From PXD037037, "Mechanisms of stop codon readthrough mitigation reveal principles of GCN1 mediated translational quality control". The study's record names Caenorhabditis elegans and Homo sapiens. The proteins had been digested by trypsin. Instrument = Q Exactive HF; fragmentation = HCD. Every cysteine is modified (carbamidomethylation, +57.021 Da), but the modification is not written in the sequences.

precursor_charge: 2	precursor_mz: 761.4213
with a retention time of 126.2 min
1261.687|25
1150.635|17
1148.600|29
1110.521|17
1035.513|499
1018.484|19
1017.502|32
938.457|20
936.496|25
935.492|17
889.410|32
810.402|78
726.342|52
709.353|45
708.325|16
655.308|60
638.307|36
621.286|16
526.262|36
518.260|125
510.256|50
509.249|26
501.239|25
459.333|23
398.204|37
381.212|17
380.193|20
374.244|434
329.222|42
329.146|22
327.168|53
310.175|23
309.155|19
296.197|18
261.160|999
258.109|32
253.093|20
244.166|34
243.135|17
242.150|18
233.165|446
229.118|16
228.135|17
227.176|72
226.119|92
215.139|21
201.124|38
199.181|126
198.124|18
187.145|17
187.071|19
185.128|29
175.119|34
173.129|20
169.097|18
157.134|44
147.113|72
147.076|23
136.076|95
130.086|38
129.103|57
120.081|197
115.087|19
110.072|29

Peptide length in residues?
Residue count: 13.

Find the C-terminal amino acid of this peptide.
K, lysine.

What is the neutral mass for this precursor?
It is 1520.828 Da, since (m/z − 1.00728) × 2 gives that value.

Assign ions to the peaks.
147.113 is y1 +K, 310.175 is y2 +Y, 381.212 is y3 +A, 510.256 is y4 +E, 709.353 is y6 +AQ, 810.402 is y7 +T, 938.457 is y8 +Q, 1035.513 is y9 +P, 518.260 is y9++, 1148.600 is y10 +I, 1261.687 is y11 +L, 261.160 is b2 +FI, 374.244 is b3 +L, 129.103 is y1-H2O, 130.086 is y1-NH3, 621.286 is y5-NH3, 1017.502 is y9-H2O, 1018.484 is y9-NH3, 509.249 is y9-H2O++, 233.165 is a2, 198.124 is internal-PQ-CO, 199.181 is internal-IL-CO, 226.119 is internal-PQ, 227.176 is internal-IL, 258.109 is internal-QE, 309.155 is internal-PQT-H2O, 327.168 is internal-PQT, 329.146 is internal-AQE, 398.204 is internal-PQTA, 526.262 is internal-PQTAQ, 655.308 is internal-PQTAQE, 120.081 is imm. F, 136.076 is imm. Y

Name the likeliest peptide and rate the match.
FILIPQTAQEAYK - firm, 99%

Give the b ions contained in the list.
b2 and b3.

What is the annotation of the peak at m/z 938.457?
Assignment for m/z 938.457: y8, i.e. the last 8 residues (QTAQEAYK), charge 1+.

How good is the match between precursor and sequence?
Theoretical m/z = 761.4192, thus error = +2.7 ppm.